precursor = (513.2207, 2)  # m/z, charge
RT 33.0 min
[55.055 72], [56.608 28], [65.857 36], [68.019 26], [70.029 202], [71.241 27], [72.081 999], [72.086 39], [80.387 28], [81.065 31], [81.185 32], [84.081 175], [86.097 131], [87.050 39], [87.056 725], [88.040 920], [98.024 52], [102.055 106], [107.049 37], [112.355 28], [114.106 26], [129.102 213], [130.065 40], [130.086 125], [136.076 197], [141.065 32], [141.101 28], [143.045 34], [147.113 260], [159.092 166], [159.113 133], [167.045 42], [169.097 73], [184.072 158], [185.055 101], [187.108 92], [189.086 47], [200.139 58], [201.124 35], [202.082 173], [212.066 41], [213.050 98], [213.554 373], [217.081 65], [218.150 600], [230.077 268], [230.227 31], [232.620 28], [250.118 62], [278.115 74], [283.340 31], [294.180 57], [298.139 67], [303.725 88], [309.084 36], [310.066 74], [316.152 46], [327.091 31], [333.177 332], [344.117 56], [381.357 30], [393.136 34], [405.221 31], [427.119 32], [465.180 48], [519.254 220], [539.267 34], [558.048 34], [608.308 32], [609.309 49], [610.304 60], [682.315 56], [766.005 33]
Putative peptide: NDNYWDAK
ID confidence: 0.99
PTMs: none
Elemental formula: C45H60N12O16
Mass error: +1.8 ppm
Share of listed intensity explained: 54%
Assigned peaks: D immonium at 88.040 | a1 at 87.056 | y2 at 218.150 | y3 at 333.177 | b2 at 230.077 | y1 at 147.113 | y4 at 519.254 | y1-H2O at 129.102 | Y immonium at 136.076 | K-NH3 immonium at 84.081 | a2 at 202.082 | W immonium at 159.092 | y1-NH3 at 130.086 | b2-NH3 at 213.050 | y2-H2O at 200.139 | b3 at 344.117 | y5 at 682.315 | internal YWD at 465.180 | y3-NH3 at 316.152 | b2-H2O at 212.066 | y2-NH3 at 201.124 | b3-NH3 at 327.091

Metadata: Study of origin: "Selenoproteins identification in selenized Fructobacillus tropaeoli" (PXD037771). Derived from Fructobacillus tropaeoli. Protein digestion was performed with trypsin. Mass spectrometer: Q Exactive HF. Fragmentation method: HCD.